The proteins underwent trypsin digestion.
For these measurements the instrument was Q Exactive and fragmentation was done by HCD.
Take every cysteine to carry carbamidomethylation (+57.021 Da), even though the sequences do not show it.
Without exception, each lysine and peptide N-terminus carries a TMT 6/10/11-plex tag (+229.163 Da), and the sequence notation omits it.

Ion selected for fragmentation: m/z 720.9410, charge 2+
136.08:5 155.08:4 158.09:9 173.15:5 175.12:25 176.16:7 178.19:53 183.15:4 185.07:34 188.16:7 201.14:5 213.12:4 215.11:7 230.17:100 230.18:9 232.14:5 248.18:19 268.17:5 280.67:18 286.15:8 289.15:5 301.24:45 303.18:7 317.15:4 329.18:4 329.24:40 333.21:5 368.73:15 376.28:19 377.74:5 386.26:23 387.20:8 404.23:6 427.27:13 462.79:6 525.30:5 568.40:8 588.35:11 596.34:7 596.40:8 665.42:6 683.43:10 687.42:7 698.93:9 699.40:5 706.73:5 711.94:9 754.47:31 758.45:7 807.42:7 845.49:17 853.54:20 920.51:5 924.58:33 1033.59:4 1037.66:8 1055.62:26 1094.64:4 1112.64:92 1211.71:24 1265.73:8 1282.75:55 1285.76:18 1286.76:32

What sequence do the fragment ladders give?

The precursor m/z of 720.9410 at charge 2+ translates to a neutral mass of 1439.867 Da.

y ladder as read from the C-terminus, with water plus a proton (19.018) as the base:
y1 175.12: +156.10 = R
y2 232.14: +57.02 = G
y3 303.18: +71.04 = A
y4 404.23: +101.05 = T
y6 588.35: +184.12 = a gap consistent with A + L/I
y7 687.42: +99.07 = V
y8 758.45: +71.03 = A
y9 845.49: +87.04 = S
y11 1055.62: +210.13 = a gap consistent with L/I + P
y12 1112.64: +57.02 = G
Final y -> MH+: 328.23 = V with the terminal +229.16

Take a proton (1.007) as the start and read the b series from the N-terminus:
b1 329.24: +328.23 = V with the terminal +229.16
b2 386.26: +57.02 = G
b4 596.40: +210.14 = a gap consistent with L/I + P
b5 683.43: +87.03 = S
b6 754.47: +71.04 = A
b7 853.54: +99.07 = V
b8 924.58: +71.04 = A
b9 1037.66: +113.08 = L/I

Partial sequence: VG(210.14 Da)SAVALTAGR. L is written for L/I.

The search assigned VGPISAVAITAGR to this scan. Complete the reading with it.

210.14 = PI (calculated 210.137)
Peptide mass: 1439.866 Da (calculated).

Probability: 0.99
Fragment annotation: 155.08 (internal GP), 158.09 (y1-NH3), 175.12 (y1), 215.11 (y2-NH3), 230.17 (whole tag), 232.14 (y2), 268.17 (internal GPI), 286.15 (y3-NH3), 301.24 (a1), 303.18 (y3), 329.18 (internal SAVA), 329.24 (b1), 386.26 (b2), 387.20 (y4-NH3), 404.23 (y4), 568.40 (a4), 588.35 (y6), 596.40 (b4), 665.42 (b5-H2O), 683.43 (b5), 687.42 (y7), 711.94 (parent-H2O²⁺), 754.47 (b6), 758.45 (y8), 845.49 (y9), 853.54 (b7), 924.58 (b8), 1037.66 (b9), 1055.62 (y11), 1094.64 (y12-H2O), 1112.64 (y12)